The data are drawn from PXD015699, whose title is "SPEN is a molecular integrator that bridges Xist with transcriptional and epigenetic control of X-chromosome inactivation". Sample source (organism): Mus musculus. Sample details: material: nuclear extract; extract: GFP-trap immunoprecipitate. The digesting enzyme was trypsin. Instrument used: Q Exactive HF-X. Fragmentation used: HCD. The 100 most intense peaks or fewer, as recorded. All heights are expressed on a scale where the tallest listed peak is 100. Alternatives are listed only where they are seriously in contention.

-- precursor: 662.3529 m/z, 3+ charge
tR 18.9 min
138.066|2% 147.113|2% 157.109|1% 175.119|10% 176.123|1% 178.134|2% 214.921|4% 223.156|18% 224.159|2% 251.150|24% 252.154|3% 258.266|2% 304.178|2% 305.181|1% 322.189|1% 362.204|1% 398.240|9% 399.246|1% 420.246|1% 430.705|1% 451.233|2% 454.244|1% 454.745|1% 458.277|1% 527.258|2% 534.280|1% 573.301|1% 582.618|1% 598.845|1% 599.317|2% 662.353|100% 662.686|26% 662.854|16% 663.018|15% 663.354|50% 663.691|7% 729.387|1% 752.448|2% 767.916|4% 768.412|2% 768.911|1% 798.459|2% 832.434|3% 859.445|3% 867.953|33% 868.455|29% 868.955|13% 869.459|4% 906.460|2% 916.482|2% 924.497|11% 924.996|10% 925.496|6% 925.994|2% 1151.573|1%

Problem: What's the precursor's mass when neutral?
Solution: Subtract 1.00728 from the m/z and multiply the result by 3: 1984.037 Da.

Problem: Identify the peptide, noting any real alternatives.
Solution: HLAESNHAASKSPAPGVRR
Probability correct: 0.99

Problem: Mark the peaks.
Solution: y1-H2O (157.109); y1 (175.119); y1 isotope (176.123); a2 (223.156); a2 isotope (224.159); b2 (251.150); b2 isotope (252.154); b3-H2O (304.178); b3-H2O isotope (305.181); b3 (322.189); y8++ (420.246); b8++ (430.705); b4 (451.233); y12++ (598.845); precursor+++ (662.353); precursor+++ isotope (662.686); precursor+++ 2nd isotope (663.018); y7 (752.448); y15++ (767.916); y15++ isotope (768.412); y15++ 2nd isotope (768.911); y16++ (832.434); y17-NH3++ (859.445); y17++ (867.953); y17++ isotope (868.455); y17++ 2nd isotope (868.955); y17++ 3rd isotope (869.459); y18++ (924.497); y18++ isotope (924.996); y18++ 2nd isotope (925.496); y18++ 3rd isotope (925.994)

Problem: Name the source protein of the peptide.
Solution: Maternal embryonic leucine zipper kinase (Melk, Q61846), residues 388 to 406.

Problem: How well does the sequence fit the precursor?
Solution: The error is +0.9 ppm relative to the theoretical m/z of 662.3523.

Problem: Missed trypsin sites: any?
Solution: 2 in total, after K11 and R18.